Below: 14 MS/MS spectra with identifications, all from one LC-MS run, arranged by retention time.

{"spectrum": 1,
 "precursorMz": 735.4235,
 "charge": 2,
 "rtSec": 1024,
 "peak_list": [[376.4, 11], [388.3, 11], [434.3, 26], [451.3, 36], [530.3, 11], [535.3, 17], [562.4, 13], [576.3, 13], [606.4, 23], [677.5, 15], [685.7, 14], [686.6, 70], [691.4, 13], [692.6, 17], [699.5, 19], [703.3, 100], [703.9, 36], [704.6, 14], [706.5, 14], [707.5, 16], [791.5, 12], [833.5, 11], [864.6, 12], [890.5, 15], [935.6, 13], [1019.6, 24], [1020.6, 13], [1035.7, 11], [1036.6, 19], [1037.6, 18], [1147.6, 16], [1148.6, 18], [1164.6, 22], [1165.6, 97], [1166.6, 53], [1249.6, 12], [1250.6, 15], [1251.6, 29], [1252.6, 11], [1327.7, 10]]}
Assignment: (itraq8)-TEAANVEK(itraq8)
Reliability: 99%
Mods: an iTRAQ 8-plex tag on the N-terminus and an iTRAQ 8-plex tag on K8
Chemical formula: C49[13C]14H108N16[15N]2O21
Intensity explained: 24%
Protein: Regulator of nonsense transcripts 1 (Upf1, A0A0U1RS25)
Observed mass: 1468.832 Da
Peak identities: 434.3 is y1-NH3, 451.3 is y1, 535.3 is b2, 562.4 is y2-H2O, 606.4 is b3, 677.5 is b4, 791.5 is b5, 864.6 is y5, 890.5 is b6, 935.6 is y6, 1019.6 is b7, 1020.6 is b7 isotope

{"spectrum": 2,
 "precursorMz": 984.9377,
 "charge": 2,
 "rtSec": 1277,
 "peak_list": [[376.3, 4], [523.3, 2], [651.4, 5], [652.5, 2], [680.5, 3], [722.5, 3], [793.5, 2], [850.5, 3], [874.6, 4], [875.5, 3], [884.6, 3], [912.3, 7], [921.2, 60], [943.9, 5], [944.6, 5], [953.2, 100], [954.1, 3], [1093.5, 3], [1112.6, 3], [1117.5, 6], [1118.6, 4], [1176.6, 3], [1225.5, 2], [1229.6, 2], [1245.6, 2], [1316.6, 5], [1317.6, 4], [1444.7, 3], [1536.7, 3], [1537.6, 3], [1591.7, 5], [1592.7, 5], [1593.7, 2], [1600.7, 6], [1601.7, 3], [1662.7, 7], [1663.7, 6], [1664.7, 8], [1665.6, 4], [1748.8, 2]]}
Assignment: (itraq8)-SC(cam)QGM(ox)YETM(ox)EQLR
Reliability: 90%
Mods: an iTRAQ 8-plex tag on the N-terminus, carbamidomethylation on C2, oxidation on M5 and oxidation on M9
Chemical formula: C72[13C]7H129N22[15N]O29S3
Intensity explained: 9%
Protein: TBC1 domain family, member 10b (Predicted) (Tbc1d10b, A6I9M3)
Observed mass: 1967.861 Da
Peak identities: 680.5 is b3, 793.5 is y6, 884.6 is b5, 1176.6 is b7, 1536.7 is b10-NH3, 1537.6 is b10-NH3 isotope, 1664.7 is b11-NH3, 1665.6 is b11-NH3 isotope

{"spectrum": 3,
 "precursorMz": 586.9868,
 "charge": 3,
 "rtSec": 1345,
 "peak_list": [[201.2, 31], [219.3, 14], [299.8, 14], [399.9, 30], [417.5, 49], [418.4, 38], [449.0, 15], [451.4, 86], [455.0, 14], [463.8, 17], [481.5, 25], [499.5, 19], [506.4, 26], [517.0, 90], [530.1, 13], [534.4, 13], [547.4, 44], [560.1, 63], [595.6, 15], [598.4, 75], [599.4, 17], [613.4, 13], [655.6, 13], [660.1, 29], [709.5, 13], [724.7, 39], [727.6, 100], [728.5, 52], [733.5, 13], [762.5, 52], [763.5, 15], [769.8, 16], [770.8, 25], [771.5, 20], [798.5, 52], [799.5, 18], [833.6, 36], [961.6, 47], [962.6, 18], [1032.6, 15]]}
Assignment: (itraq8)-IESQAQAEM(ox)K(itraq8)
Reliability: 99%
Mods: an iTRAQ 8-plex tag on the N-terminus, oxidation on M9 and an iTRAQ 8-plex tag on K10
Chemical formula: C60[13C]14H127N19[15N]2O25S
Intensity explained: 69%
Observed mass: 1757.939 Da
Peak identities: 299.8 is y2++, 399.9 is y4++, 417.5 is b5++, 451.4 is y1, 455.0 is y5-H2O++, 463.8 is y5++, 481.5 is b6++, 499.5 is y6++, 517.0 is b7++, 547.4 is b2, 598.4 is y2, 599.4 is y2 isotope, 709.5 is y3-H2O, 727.6 is y3, 728.5 is y3 isotope, 762.5 is b4, 763.5 is b4 isotope, 798.5 is y4, 799.5 is y4 isotope, 833.6 is b5, 961.6 is b6, 962.6 is b6 isotope, 1032.6 is b7

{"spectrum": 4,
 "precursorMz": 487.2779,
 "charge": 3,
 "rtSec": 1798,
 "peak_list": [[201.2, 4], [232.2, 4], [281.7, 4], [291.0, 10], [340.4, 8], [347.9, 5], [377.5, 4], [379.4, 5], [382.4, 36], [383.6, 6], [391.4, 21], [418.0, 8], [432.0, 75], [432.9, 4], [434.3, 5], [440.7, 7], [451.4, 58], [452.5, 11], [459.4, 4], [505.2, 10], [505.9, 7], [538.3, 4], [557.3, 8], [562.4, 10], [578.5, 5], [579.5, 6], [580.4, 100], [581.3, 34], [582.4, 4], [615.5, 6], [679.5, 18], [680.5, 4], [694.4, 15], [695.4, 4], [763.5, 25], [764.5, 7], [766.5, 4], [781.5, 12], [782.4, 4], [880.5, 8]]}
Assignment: (itraq8)-EM(ox)LSVEK(itraq8)
Reliability: 99%
Mods: an iTRAQ 8-plex tag on the N-terminus, oxidation on M2 and an iTRAQ 8-plex tag on K7
Chemical formula: C49[13C]14H110N14[15N]2O20S
Intensity explained: 77%
Observed mass: 1458.812 Da
Peak identities: 291.0 is y2++, 340.4 is y3++, 382.4 is b4-H2O++, 391.4 is b4++, 432.0 is b5-H2O++, 451.4 is y1, 452.5 is y1 isotope, 505.2 is b6++ or y6-H2O++, 562.4 is y2-H2O, 580.4 is y2, 679.5 is y3, 680.5 is y3 isotope, 694.4 is b3, 695.4 is b3 isotope, 763.5 is b4-H2O, 764.5 is b4-H2O isotope, 766.5 is y4, 781.5 is b4, 782.4 is b4 isotope, 880.5 is b5

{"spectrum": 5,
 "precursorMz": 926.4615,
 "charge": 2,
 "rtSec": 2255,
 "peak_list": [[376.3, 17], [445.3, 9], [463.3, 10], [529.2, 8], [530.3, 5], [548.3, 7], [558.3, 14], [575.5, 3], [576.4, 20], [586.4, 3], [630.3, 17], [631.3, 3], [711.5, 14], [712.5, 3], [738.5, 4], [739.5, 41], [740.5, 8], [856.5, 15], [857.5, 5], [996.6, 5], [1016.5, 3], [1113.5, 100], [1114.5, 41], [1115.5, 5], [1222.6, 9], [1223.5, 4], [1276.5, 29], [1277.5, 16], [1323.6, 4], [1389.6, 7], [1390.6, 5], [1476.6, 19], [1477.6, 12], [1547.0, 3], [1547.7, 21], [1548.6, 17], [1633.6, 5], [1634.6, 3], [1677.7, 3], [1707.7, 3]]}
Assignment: (itraq8)-ASLYPC(cam)PETPQER
Reliability: 99%
Mods: an iTRAQ 8-plex tag on the N-terminus and carbamidomethylation on C6
Chemical formula: C73[13C]7H126N21[15N]O26S
Intensity explained: 86%
Protein: V-type proton ATPase 116 kDa subunit a 1 (Atp6v0a1, P25286)
Observed mass: 1850.908 Da
Peak identities: 376.3 is b1, 445.3 is b2-H2O, 463.3 is b2, 529.2 is y4, 548.3 is a3, 558.3 is b3-H2O, 576.4 is b3, 630.3 is y5, 631.3 is y5 isotope, 711.5 is a4, 739.5 is b4, 740.5 is b4 isotope, 856.5 is y7, 857.5 is y7 isotope, 996.6 is b6, 1016.5 is y8, 1113.5 is y9, 1114.5 is y9 isotope, 1222.6 is b8, 1223.5 is b8 isotope, 1276.5 is y10, 1277.5 is y10 isotope, 1323.6 is b9, 1389.6 is y11, 1390.6 is y11 isotope, 1476.6 is y12, 1477.6 is y12 isotope, 1677.7 is b12

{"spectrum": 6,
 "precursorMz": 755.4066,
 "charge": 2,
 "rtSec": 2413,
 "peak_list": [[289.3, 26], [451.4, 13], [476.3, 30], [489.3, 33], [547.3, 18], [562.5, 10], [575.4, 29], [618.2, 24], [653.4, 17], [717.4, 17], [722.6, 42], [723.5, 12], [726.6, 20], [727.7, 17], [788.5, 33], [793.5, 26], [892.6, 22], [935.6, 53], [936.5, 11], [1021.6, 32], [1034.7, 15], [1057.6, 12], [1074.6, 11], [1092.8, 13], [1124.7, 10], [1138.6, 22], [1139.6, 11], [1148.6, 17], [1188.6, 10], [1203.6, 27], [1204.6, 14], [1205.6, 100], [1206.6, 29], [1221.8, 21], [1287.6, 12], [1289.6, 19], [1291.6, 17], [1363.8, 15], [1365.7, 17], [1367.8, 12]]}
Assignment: (itraq8)-GNVFAVEAENR
Reliability: 90%
Mods: an iTRAQ 8-plex tag on the N-terminus
Chemical formula: C58[13C]7H104N19[15N]O21
Intensity explained: 55%
Protein: 3'-5' RNA helicase YTHDC2 (Ythdc2, A0A8I5ZKH1)
Observed mass: 1508.799 Da
Peak identities: 289.3 is y2, 476.3 is b2, 489.3 is y4, 547.3 is a3, 575.4 is b3, 618.2 is y5, 717.4 is y6, 722.6 is b4, 723.5 is b4 isotope, 788.5 is y7, 793.5 is b5, 892.6 is b6, 935.6 is y8, 936.5 is y8 isotope, 1021.6 is b7, 1034.7 is y9, 1074.6 is b8-H2O, 1092.8 is b8, 1148.6 is y10, 1221.8 is b9

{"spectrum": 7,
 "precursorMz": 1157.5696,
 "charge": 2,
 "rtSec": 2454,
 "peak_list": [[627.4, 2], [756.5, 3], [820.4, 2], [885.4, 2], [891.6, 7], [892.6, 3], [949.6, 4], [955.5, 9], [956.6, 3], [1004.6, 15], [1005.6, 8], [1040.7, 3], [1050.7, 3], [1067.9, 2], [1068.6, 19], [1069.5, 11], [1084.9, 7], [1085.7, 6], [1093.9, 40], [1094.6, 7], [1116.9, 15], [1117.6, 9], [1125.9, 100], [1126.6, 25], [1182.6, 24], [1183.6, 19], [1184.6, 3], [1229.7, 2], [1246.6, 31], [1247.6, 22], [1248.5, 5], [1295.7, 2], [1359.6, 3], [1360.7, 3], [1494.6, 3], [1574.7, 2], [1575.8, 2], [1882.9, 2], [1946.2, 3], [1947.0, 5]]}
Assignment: (itraq8)-SNSM(ox)SQIPSLEEM(ox)QQLR
Reliability: 90%
Mods: an iTRAQ 8-plex tag on the N-terminus, oxidation on M4 and oxidation on M13
Chemical formula: C87[13C]7H160N27[15N]O35S2
Intensity explained: 27%
Protein: TGF-beta-activated kinase 1 and MAP3K7-binding protein 2 (Tab2, Q5U303)
Observed mass: 2313.125 Da
Peak identities: 820.4 is y6, 949.6 is y7, 955.5 is b6, 956.6 is b6 isotope, 1040.7 is a7, 1050.7 is b7-H2O, 1068.6 is b7, 1069.5 is b7 isotope, 1229.7 is y10-NH3, 1246.6 is y10, 1247.6 is y10 isotope, 1359.6 is y11, 1360.7 is y11 isotope, 1494.6 is b11

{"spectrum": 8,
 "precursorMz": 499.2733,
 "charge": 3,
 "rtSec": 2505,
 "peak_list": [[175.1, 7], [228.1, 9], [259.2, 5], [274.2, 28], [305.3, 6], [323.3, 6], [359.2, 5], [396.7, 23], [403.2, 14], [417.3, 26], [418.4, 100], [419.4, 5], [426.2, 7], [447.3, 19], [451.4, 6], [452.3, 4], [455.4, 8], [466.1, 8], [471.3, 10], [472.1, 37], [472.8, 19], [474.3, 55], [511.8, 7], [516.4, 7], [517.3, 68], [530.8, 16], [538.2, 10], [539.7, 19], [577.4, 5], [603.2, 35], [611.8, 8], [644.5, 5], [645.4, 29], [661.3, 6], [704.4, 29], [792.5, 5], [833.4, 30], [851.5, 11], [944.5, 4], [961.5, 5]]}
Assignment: (itraq8)-IVQM(ox)TEAEVR
Reliability: 99%
Mods: an iTRAQ 8-plex tag on the N-terminus and oxidation on M4
Chemical formula: C56[13C]7H110N17[15N]O21S
Intensity explained: 74%
Observed mass: 1494.798 Da
Peak identities: 175.1 is y1, 274.2 is y2, 396.7 is b4++, 403.2 is y3, 417.3 is y7-H2O++, 418.4 is b1, 419.4 is b1 isotope, 426.2 is y7++, 447.3 is b5++, 474.3 is y4, 511.8 is b6++, 517.3 is b2, 530.8 is y9-H2O++, 539.7 is y9++, 603.2 is b8-H2O++ or y5, 611.8 is b8++, 645.4 is b3, 661.3 is b9++, 704.4 is y6, 792.5 is b4, 851.5 is y7, 961.5 is y8-H2O

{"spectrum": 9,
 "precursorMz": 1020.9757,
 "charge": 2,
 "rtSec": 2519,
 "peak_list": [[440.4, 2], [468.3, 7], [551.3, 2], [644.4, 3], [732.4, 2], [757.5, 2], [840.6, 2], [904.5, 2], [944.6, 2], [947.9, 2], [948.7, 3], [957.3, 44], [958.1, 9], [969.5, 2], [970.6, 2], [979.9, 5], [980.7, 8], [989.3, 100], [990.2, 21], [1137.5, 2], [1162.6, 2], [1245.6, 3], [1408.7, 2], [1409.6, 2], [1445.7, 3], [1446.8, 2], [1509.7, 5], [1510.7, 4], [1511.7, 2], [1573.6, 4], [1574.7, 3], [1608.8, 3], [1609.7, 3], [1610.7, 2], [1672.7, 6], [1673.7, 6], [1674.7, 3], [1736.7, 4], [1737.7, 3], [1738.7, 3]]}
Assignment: (itraq8)-YTYM(ox)EEM(ox)LGNVAGAR
Reliability: 90%
Mods: an iTRAQ 8-plex tag on the N-terminus, oxidation on M4 and oxidation on M7
Chemical formula: C80[13C]7H137N22[15N]O29S2
Intensity explained: 11%
Protein: Crooked neck-like protein 1 (Crnkl1, P63155)
Observed mass: 2039.937 Da
Peak identities: 440.4 is a1, 468.3 is b1, 551.3 is b2-H2O, 644.4 is y7, 732.4 is b3, 980.7 is a5, 1137.5 is b6, 1573.6 is y14, 1574.7 is y14 isotope

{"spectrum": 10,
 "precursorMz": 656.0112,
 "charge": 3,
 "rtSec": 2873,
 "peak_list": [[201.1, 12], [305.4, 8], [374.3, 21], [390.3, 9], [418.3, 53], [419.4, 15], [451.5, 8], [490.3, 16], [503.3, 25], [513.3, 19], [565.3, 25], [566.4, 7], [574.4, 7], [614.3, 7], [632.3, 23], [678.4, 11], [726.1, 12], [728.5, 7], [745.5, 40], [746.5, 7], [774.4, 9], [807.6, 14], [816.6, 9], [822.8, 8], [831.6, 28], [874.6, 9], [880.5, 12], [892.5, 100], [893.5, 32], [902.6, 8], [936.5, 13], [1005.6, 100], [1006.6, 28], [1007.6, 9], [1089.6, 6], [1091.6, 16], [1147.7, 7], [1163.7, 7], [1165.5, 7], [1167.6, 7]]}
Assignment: (itraq8)-NAFENVLEEEGRVR
Reliability: 90%
Mods: an iTRAQ 8-plex tag on the N-terminus
Chemical formula: C77[13C]7H136N25[15N]O28
Intensity explained: 13%
Protein: PDZK1-interacting protein 1 (Pdzk1ip1, Q923S2)
Observed mass: 1965.012 Da
Peak identities: 490.3 is b2, 728.5 is y6-NH3, 745.5 is y6, 746.5 is y6 isotope, 774.4 is y13++, 874.6 is y7, 880.5 is b5

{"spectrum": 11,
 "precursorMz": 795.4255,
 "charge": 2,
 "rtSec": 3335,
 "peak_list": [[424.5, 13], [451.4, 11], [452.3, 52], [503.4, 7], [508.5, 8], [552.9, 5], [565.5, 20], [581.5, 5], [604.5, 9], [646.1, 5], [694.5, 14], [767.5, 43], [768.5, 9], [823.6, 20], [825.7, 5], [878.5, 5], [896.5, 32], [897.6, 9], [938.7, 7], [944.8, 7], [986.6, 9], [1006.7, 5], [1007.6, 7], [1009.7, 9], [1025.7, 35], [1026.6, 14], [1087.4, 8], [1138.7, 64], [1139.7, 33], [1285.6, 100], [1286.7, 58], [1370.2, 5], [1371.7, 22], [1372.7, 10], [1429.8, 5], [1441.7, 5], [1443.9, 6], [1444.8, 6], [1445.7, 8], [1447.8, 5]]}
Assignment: (itraq8)-FLEEYTSQLR
Reliability: 99%
Mods: an iTRAQ 8-plex tag on the N-terminus
Chemical formula: C65[13C]7H112N17[15N]O22
Intensity explained: 56%
Observed mass: 1588.836 Da
Peak identities: 424.5 is a1, 452.3 is b1, 503.4 is y4, 565.5 is b2, 604.5 is y5, 694.5 is b3, 767.5 is y6, 768.5 is y6 isotope, 823.6 is b4, 878.5 is y7-H2O, 896.5 is y7, 897.6 is y7 isotope, 986.6 is b5, 1007.6 is y8-H2O, 1025.7 is y8, 1026.6 is y8 isotope, 1138.7 is y9, 1139.7 is y9 isotope

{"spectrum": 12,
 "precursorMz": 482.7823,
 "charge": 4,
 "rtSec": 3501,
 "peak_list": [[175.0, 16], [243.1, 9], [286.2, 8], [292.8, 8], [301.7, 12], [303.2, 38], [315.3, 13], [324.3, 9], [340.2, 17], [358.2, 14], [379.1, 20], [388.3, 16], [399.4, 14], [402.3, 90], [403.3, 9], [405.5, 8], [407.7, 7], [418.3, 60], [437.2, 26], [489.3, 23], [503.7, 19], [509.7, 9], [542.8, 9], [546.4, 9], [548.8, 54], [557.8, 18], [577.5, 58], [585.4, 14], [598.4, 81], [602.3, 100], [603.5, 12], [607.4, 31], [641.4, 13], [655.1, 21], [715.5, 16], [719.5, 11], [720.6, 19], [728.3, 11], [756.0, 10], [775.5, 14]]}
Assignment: (itraq8)-LAGTQPLEVLEAVQR
Reliability: 99%
Mods: an iTRAQ 8-plex tag on the N-terminus
Chemical formula: C78[13C]7H146N23[15N]O26
Intensity explained: 77%
Protein: Ubiquitin-like modifier-activating enzyme 1 (Uba1, Q5U300)
Observed mass: 1927.100 Da
Peak identities: 175.0 is y1, 286.2 is y2-NH3, 301.7 is y5++, 303.2 is y2, 402.3 is y3, 403.3 is y3 isotope, 407.7 is y7++, 418.3 is b1, 489.3 is b2, 546.4 is b3, 548.8 is b8-H2O++, 557.8 is b8++, 577.5 is y10++, 598.4 is b9-H2O++, 602.3 is y5, 603.5 is y5 isotope, 607.4 is b9++, 641.4 is y11++, 655.1 is b10-H2O++, 715.5 is y6, 719.5 is b11-H2O++, 720.6 is y13++, 756.0 is y14++, 775.5 is b5

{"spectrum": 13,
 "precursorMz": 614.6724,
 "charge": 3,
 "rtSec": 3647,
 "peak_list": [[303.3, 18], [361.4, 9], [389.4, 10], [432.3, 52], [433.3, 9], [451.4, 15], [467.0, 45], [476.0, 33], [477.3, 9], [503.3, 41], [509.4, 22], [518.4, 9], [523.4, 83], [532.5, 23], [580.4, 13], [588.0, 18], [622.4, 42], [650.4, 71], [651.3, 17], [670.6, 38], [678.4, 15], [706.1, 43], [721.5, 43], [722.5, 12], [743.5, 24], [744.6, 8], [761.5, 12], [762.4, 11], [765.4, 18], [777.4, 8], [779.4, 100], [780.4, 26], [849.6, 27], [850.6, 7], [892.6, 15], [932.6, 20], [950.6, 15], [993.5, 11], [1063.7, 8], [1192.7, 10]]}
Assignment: (itraq8)-GFLVQTIEFAEQR
Reliability: 99%
Mods: an iTRAQ 8-plex tag on the N-terminus
Chemical formula: C77[13C]7H132N21[15N]O24
Intensity explained: 86%
Protein: Poly [ADP-ribose] polymerase (Parp8, F1M9T2)
Observed mass: 1840.995 Da
Peak identities: 303.3 is y2, 361.4 is b4++, 432.3 is y3, 433.3 is y3 isotope, 467.0 is b6-H2O++, 476.0 is b6++, 503.3 is y4, 509.4 is b2, 523.4 is b7-H2O++, 532.5 is b7++, 588.0 is b8-H2O++, 622.4 is b3, 650.4 is y5, 651.3 is y5 isotope, 670.6 is b9++, 706.1 is b10++, 721.5 is b4, 722.5 is b4 isotope, 761.5 is b11-H2O++ or y6-H2O, 779.4 is y6, 780.4 is y6 isotope, 849.6 is b5, 850.6 is b5 isotope, 892.6 is y7, 932.6 is b6-H2O, 950.6 is b6, 993.5 is y8, 1063.7 is b7, 1192.7 is b8

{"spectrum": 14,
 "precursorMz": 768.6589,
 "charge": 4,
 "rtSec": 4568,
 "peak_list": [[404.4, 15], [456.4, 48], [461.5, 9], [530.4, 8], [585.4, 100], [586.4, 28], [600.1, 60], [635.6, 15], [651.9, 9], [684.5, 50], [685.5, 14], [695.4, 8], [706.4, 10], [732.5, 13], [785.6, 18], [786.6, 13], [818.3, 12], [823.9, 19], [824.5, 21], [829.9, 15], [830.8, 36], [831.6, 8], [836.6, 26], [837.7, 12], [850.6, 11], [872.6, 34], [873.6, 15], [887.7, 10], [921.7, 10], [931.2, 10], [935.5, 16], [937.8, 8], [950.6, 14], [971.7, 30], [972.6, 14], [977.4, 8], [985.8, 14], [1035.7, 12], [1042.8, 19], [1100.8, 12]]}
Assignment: (itraq8)-VFQGNANYAENFIQSIVSTVEPALR
Reliability: 99%
Mods: an iTRAQ 8-plex tag on the N-terminus
Chemical formula: C131[13C]7H215N36[15N]O42
Intensity explained: 68%
Protein: Phosphoglucomutase-1 (Pgm1, P38652)
Observed mass: 3070.606 Da
Peak identities: 404.4 is b1, 456.4 is y4, 585.4 is y5, 586.4 is y5 isotope, 600.1 is b8++, 635.6 is b9++, 684.5 is y6, 685.5 is y6 isotope, 785.6 is y7, 830.8 is b12++, 850.6 is b5, 872.6 is y8, 873.6 is y8 isotope, 921.7 is b6, 937.8 is y17++, 971.7 is y9, 972.6 is y9 isotope, 985.8 is b15-H2O++, 1035.7 is b7, 1100.8 is b17++

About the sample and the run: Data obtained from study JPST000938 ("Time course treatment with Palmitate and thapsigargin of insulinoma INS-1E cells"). Sample source (organism): Rattus rattus. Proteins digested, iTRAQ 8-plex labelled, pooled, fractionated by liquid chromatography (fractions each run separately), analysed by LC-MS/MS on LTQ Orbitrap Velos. Recorded for this sample: material: INS-1E insulinoma cells; strain: INS-1E. Cleavage enzyme: trypsin. Run on LTQ Orbitrap Velos, fragmented with CID. MS2 resolution: low (0.5 m/z tolerance).